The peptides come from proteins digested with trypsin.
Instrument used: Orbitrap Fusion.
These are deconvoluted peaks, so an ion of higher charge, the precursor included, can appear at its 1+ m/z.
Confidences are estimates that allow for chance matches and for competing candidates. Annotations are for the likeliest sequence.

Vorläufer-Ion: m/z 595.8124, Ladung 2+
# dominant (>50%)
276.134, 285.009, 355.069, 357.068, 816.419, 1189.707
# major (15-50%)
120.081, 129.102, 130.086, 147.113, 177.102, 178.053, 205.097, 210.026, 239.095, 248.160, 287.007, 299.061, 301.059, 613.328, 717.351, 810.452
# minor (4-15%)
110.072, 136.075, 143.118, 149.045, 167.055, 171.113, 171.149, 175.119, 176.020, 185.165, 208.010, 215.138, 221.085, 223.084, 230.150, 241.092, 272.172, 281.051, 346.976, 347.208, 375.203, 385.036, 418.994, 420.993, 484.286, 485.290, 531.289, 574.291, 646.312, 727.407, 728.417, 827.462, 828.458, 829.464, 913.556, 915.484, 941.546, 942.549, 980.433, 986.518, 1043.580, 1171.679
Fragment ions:
mz,ion
175.119,y1
531.289,y4
646.312,y5
717.351,y6
816.419,y7
915.484,y8
986.518,y9
205.097,b2
276.134,b3
375.203,b4
177.102,a2
347.208,a4
120.081,Imm-F
Peptide candidates:
1. GFAVVADEVQR | 99%
PTMs: none
Calculated mass: 1189.6091 Da
Matched intensity: 27%
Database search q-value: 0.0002
Precursor neutral mass: 1189.610 Da
Stretches of unproven order: G1-F2, E8-Q10